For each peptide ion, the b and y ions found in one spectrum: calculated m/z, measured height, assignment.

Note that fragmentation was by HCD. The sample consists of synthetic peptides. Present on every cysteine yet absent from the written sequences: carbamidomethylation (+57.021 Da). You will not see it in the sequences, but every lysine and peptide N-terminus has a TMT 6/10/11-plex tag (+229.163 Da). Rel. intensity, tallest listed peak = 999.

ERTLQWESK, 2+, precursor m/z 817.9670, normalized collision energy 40
359.213 300 b1
376.276 999 y1
463.308 729 y2
515.314 200 b2
592.350 210 y3
616.362 130 b3
638.864 260 y8^2
729.446 230 b4
778.430 460 y4
857.504 180 b5
906.488 260 y5
1019.572 210 y6
1120.620 170 y7
1172.626 360 b7
1259.658 180 b8

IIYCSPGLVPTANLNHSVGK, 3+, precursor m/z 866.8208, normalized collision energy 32
343.254 40 b1
376.276 30 y1
378.732 30 y5^2
433.297 50 y2
435.753 10 y6^2
456.338 40 b2
532.366 40 y3
549.317 10 y8^2
584.835 10 y9^2
619.398 100 y4
683.886 110 y11^2
733.420 20 y12^2
756.457 40 y5
779.432 30 b4
866.999 999 y15^2
870.500 40 y6
983.584 10 y7
990.532 10 y17^2
1020.539 50 b7
1097.626 20 y8
1133.623 60 b8
1232.691 100 b9
1366.764 70 y11

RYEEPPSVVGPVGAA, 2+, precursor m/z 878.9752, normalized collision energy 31
161.092 40 y2
218.114 70 y3
386.271 100 b1
414.235 480 y5
471.256 599 y6
544.782 300 b7^2
570.325 170 y7
594.317 519 b8^2
643.851 519 b9^2
672.361 999 b10^2
678.377 200 b3
720.888 320 b11^2
756.425 460 y9
770.422 699 b12^2
798.933 649 b13^2
807.420 899 b4
834.451 400 b14^2
904.473 70 b5
950.531 290 y11
1088.557 120 b7
1187.626 350 b8
1286.694 509 b9
1343.716 410 b10

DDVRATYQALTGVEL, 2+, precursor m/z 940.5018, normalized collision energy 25
261.145 40 y2
345.197 60 b1
460.224 300 b2
518.282 60 y5
589.804 30 b8^2
625.322 50 b9^2
631.366 10 y6
681.864 150 b10^2
715.394 20 b4
732.388 240 b11^2
760.899 360 b12^2
810.433 799 b13^2
874.954 999 b14^2
887.478 30 b6
1050.542 20 b7
1178.600 30 b8
1249.637 20 b9
1362.721 80 b10
1420.779 180 y13
1463.769 30 b11
1520.791 20 b12
1535.806 20 y14

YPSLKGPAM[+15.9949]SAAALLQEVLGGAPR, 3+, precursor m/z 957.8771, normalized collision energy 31
272.172 182 y2
393.234 818 b1
457.252 182 y5
524.334 272 b5^2
552.845 91 b6^2
570.336 182 y6
636.889 272 b8^2
669.404 182 y7
710.407 182 b9^2
753.923 182 b10^2
789.442 272 b11^2
798.447 182 y8
824.960 363 b12^2
860.479 454 b13^2
917.021 545 b14^2
926.505 363 y9
973.563 363 b15^2
1037.592 91 b16^2
1039.589 454 y10
1102.114 182 b17^2
1151.648 182 b18^2
1152.674 272 y11
1208.190 726 b19^2
1223.711 272 y12
1240.199 999 y23^2
1294.748 272 y13
1300.730 182 b22^2
1365.785 91 y14
1452.817 91 y15

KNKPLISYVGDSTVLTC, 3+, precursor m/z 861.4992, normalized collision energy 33
179.048 999 y1
280.096 490 y2
294.218 30 b1^2
393.180 80 y3
529.868 30 b3^2
587.428 110 b1
634.937 90 b5^2
691.479 160 b6^2
734.995 150 b7^2
816.526 230 b8^2
866.060 290 b9^2
894.571 70 b10^2
952.085 440 b11^2
995.601 250 b12^2
1046.125 470 b13^2
1095.659 240 b14^2
1152.201 70 b15^2

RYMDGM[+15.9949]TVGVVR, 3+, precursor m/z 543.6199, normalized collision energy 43
175.119 979 y1
193.639 220 b1^2
265.176 10 y5^2
274.187 100 y2
275.171 60 b2^2
340.691 90 b3^2
373.256 70 y3
386.271 90 b1
398.205 999 b4^2
426.715 200 b5^2
430.277 769 y4
500.233 40 b6^2
529.346 789 y5
550.757 40 b7^2
600.291 30 b8^2
628.802 50 b9^2
630.393 320 y6
680.375 30 b3
795.402 80 b4
852.424 60 b5

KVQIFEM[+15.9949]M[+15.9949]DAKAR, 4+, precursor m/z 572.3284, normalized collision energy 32
175.119 140 y1
246.156 10 y2
294.218 120 b1^2
302.211 20 y3^2
337.729 999 y4^2
343.752 110 b2^2
395.243 60 y5^2
407.781 230 b3^2
464.323 160 b4^2
468.760 20 y6^2
537.857 150 b5^2
542.278 60 y7^2
587.428 20 b1
602.379 340 b6^2
606.799 10 y8^2
675.896 60 b7^2
680.334 40 y9^2
681.052 30 b11^3
686.497 10 b2
704.732 70 b12^3
736.876 50 y10^2
749.414 10 b8^2
800.905 20 y11^2
806.928 80 b9^2
814.555 20 b3
850.439 10 y12^2
927.639 10 b4

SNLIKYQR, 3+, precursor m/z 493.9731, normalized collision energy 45
175.119 999 y1
303.178 120 y2
317.202 260 b1
412.253 40 y4^2
431.245 919 b2
466.241 160 y3
468.795 60 y5^2
507.839 330 b5^2
525.337 40 y6^2
544.329 759 b3
582.359 50 y7^2
589.371 50 b6^2
657.413 310 b4
823.499 70 y4
936.583 50 y5
1049.667 30 y6

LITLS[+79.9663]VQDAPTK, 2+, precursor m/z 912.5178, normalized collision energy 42
343.254 999 b1
376.276 420 y1
456.338 619 b2
477.323 80 y2
557.386 370 b3
574.376 639 y3
645.413 599 y4
670.470 100 b4
760.440 110 y5
888.499 60 y6

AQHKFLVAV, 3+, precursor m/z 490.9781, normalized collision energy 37
118.086 114 y1
189.123 143 y2
283.666 828 b3^2
301.207 86 b1
401.276 57 y4
429.266 514 b2
462.295 999 b4^2
521.834 228 y7^2
535.829 685 b5^2
566.325 29 b3
592.371 514 b6^2
641.905 143 b7^2
677.424 57 b8^2